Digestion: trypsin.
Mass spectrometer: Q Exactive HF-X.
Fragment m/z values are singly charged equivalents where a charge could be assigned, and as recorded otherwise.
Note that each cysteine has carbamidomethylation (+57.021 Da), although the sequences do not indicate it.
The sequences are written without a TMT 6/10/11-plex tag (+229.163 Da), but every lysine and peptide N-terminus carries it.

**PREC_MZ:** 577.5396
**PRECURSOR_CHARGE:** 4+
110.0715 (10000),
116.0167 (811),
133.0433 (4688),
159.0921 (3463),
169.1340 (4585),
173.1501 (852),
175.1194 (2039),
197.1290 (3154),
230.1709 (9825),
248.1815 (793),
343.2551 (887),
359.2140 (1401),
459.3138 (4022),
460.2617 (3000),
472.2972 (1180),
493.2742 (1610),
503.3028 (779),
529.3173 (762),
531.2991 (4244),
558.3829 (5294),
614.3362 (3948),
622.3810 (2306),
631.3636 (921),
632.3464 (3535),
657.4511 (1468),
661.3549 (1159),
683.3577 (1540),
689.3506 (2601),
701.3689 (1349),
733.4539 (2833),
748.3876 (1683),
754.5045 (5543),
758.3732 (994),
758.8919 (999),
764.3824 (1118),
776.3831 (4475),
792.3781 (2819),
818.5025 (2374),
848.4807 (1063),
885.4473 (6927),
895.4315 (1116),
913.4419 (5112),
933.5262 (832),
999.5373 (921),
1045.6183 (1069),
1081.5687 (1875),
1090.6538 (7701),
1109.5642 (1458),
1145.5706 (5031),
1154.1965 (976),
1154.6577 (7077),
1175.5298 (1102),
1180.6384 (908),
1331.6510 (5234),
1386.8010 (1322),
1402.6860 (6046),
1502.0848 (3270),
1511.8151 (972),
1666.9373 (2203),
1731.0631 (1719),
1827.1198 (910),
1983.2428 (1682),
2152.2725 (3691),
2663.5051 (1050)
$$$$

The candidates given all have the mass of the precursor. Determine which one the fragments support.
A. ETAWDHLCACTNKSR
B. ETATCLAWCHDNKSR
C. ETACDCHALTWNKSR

Pick B, ETATCLAWCHDNKSR. b and y ions with a match: 5 for A, 12 for B and 5 for C.

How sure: 0.99
Interpreted peaks: H immonium (110.0715), C(cam) immonium (133.0433), W immonium (159.0921), y1 (175.1194), cleaved tag (230.1709), b1 (359.2140), b2 (460.2617), y6^2 (493.2742), a3 (503.3028), b3 (531.2991), b4-H2O (614.3362), b4 (632.3464), y4 (733.4539), a5 (764.3824), b5 (792.3781), y5 (848.4807), y7 (1145.5706), y8 (1331.6510), y9 (1402.6860)